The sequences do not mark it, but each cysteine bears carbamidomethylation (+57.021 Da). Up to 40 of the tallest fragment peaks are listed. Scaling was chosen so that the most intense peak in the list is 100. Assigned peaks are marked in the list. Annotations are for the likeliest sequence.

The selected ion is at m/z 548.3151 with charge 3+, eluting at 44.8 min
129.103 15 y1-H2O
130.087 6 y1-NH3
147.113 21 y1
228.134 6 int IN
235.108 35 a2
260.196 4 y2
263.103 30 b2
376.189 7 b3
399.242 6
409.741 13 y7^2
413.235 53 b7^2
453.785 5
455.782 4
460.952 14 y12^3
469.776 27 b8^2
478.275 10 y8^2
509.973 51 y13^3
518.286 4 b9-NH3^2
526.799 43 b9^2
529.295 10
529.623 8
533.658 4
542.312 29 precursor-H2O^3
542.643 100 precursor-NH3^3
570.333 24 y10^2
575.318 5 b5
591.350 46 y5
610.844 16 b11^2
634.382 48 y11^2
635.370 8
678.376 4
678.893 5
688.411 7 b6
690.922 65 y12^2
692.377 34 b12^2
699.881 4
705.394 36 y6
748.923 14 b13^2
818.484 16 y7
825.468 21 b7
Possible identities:
- DFLKALHINPAYIK [0.99]
Elemental formula: C79H123N19O19
Theoretical neutral mass: 1641.9243 Da
Intensity explained: 93%
Cleavages seen: 12 of 13
Measured neutral mass: 1641.923 Da
Residues the ladder does not order: P10-A11

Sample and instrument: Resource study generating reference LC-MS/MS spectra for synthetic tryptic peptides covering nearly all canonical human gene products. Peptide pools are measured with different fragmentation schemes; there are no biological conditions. Conditions of this sample: run type: standard. Fragmented using HCD. These are synthetic peptides, not a digest.